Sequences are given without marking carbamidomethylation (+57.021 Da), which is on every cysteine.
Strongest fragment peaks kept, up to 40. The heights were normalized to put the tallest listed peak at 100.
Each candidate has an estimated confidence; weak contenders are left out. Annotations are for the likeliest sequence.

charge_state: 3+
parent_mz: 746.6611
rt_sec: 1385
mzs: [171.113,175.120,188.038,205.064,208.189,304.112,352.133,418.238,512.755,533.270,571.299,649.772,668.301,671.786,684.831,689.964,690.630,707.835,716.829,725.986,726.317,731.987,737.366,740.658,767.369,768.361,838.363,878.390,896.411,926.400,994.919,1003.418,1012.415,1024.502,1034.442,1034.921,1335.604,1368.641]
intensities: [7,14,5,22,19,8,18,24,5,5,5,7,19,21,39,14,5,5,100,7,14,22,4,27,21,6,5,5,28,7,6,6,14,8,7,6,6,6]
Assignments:
y1 +R	175.120
y4 +GSV	418.238
y5 +D	533.270
y7 +SF	767.369
y8 +E	896.411
y9 +K	1024.502
y9++	512.755
y16++	926.400
y18++ +SE	1034.442
y18+++	689.964
b2 +GL	171.113
b12++	671.786
y8-H2O	878.390
p-H2O+++	740.658
Interpretation: GLSEDTTEETLKESFDGSVR + a calcium ion in place of two protons (+37.947 Da) (site open) - uncertain

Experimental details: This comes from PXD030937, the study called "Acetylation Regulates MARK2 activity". Species: Homo sapiens. Enzyme used for proteolysis: trypsin. Data were collected with HCD fragmentation on Q Exactive HF.